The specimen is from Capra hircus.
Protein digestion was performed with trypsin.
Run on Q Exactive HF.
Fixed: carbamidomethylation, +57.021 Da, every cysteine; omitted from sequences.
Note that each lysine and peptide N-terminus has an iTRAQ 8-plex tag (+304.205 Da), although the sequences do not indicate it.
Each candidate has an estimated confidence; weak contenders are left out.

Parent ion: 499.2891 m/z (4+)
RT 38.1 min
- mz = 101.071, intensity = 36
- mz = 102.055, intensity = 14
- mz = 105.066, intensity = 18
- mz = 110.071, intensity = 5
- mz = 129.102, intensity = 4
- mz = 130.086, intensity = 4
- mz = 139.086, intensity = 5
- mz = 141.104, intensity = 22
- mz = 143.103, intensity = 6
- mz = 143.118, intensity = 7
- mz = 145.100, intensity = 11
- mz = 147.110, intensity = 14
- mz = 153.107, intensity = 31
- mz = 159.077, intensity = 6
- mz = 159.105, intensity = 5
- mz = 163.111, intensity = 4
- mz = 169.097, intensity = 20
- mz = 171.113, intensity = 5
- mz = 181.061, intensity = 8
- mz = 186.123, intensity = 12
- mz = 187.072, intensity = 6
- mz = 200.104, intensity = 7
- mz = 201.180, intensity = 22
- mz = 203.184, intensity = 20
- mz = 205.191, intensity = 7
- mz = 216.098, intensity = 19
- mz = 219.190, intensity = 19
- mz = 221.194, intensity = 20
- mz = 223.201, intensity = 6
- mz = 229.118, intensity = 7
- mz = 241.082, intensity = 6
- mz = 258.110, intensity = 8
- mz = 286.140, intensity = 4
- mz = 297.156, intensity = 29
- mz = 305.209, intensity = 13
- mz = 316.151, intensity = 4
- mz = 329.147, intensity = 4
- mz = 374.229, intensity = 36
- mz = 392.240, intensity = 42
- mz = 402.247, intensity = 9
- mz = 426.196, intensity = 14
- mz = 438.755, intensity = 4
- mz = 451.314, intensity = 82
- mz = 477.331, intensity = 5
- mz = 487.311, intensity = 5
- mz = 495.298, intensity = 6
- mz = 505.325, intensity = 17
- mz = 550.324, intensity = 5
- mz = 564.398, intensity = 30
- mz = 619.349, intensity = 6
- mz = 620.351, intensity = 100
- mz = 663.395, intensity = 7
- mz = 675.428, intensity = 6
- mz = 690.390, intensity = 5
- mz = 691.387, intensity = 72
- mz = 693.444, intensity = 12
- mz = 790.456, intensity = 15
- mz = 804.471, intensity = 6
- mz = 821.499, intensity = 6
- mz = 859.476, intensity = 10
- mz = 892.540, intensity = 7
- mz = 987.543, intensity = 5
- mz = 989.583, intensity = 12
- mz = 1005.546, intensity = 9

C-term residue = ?
K = lysine.

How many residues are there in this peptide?
The peptide has 13 residues.

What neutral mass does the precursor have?
The m/z less the proton mass (1.00728), all multiplied by 4, is 1993.127 Da.

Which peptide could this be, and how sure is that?
* SLDAVSQPAQELK	99%

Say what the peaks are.
m/z 101.07: imm Q
m/z 102.06: imm E
m/z 143.12: int AV-CO
m/z 159.08: int DA-CO
m/z 169.10: int PA
m/z 171.11: int AV
m/z 187.07: int DA
m/z 200.10: int AQ
m/z 216.10: int SQ
m/z 229.12: int LD
m/z 286.14: int DAV
m/z 297.16: int QPA
m/z 305.21: tag ion
m/z 392.24: b1
m/z 402.25: y4-H2O^2
m/z 426.20: int PAQE
m/z 451.31: y1
m/z 477.33: a2
m/z 487.31: b2-H2O
m/z 495.30: y6^2
m/z 505.33: b2
m/z 550.32: y7-H2O^2
m/z 564.40: y2
m/z 620.35: b3
m/z 663.40: a4
m/z 675.43: y3-H2O
m/z 691.39: b4
m/z 693.44: y3
m/z 790.46: b5
m/z 804.47: y4-NH3
m/z 821.50: y4
m/z 859.48: b6-H2O
m/z 892.54: y5
m/z 987.54: b7-H2O
m/z 989.58: y6
m/z 1005.55: b7